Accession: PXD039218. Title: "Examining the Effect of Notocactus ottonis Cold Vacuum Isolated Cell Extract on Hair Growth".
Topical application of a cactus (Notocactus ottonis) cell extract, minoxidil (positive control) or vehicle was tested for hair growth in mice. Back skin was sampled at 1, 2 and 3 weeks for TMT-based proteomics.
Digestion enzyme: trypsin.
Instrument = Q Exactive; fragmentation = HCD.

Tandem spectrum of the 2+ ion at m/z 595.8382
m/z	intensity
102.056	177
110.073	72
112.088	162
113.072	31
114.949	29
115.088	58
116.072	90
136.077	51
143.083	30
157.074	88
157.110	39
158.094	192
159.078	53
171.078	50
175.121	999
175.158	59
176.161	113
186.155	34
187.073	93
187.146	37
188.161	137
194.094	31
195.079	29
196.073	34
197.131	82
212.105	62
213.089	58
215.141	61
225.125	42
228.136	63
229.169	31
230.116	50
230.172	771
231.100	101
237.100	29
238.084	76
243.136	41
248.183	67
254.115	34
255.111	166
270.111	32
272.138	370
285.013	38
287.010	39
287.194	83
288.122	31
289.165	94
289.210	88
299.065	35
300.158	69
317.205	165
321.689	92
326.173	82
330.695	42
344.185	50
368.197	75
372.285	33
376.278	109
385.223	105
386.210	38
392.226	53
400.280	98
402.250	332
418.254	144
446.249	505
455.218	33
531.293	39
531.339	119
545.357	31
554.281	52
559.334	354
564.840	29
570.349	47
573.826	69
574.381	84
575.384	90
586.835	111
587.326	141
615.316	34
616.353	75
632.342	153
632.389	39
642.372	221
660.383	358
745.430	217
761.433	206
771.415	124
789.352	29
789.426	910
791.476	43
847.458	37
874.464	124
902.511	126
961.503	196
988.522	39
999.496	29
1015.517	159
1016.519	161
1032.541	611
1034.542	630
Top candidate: [TMT6plex]-SEITEINR (99%)
Modified residues: a TMT 6/10/11-plex tag on the N-terminus | Source protein: Keratin, type II cytoskeletal 72 (Krt72, Q6IME9) | Position in protein: 350-357 | Measured neutral mass: 1189.662 Da
Identified fragments: 102.056 Imm-E, 112.088 Imm-R-NH3, 157.110 y1-H2O, 158.094 y1-NH3, 175.121 y1, 187.146 int IT-CO, 197.131 int IT-H2O, 213.089 int TE-H2O, 215.141 int IT, 225.125 int EI-H2O, 228.136 int IN, 230.172 whole tag, 231.100 int TE, 243.136 int EI, 272.138 y2-NH3, 289.165 y2, 289.210 a1, 317.205 b1, 326.173 int EIT-H2O, 344.185 int EIT, 385.223 y3-NH3, 402.250 y3, 418.254 a2, 446.249 b2, 531.293 y4, 531.339 a3, 559.334 b3, 586.835 precursor-H2O(2+), 587.326 precursor-NH3(2+), 615.316 y5-NH3, 632.342 y5, 632.389 a4, 642.372 b4-H2O, 660.383 b4, 745.430 y6, 761.433 a5, 771.415 b5-H2O, 789.426 b5, 874.464 y7, 902.511 b6